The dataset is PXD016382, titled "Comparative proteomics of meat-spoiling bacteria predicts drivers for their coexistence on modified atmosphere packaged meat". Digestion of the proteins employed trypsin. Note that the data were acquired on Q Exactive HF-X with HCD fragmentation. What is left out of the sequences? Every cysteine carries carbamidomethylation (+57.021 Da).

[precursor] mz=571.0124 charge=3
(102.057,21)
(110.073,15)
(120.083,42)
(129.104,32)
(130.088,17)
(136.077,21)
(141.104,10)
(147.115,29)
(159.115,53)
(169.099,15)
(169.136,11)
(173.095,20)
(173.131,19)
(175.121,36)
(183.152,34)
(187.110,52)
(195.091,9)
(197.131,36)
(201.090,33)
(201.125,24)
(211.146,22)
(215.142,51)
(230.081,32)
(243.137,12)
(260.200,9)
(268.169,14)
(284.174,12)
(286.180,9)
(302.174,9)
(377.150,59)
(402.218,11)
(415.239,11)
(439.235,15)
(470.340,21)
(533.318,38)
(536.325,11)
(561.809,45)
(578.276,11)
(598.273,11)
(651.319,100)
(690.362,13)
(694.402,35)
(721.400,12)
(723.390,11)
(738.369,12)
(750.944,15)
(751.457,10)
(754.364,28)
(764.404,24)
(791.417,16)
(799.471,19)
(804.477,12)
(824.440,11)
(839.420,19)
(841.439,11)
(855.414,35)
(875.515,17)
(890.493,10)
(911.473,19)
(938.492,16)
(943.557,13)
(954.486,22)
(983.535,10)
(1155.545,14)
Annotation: 147.115 y1; 260.200 y2; 470.340 y4; 943.557 y9; 536.325 y10^2; 694.402 y13^2; 750.944 y14^2; 799.471 y15^2; 533.318 y15^3; 211.146 b2; 129.104 y1-H2O; 130.088 y1-NH3; 183.152 a2; 102.057 imm. E
Candidate: IPITNTKGESSIPLIK
Confidence in the match: 99%
Lower-ranked matches: nothing close
Chemical formula: C77H135N19O24
Share of listed intensity explained: 22%
Bond coverage: 8 of 15
Observed mass: 1710.015 Da
Order not fixed by the main ion series: T4-T6, G8-I12, P13-L14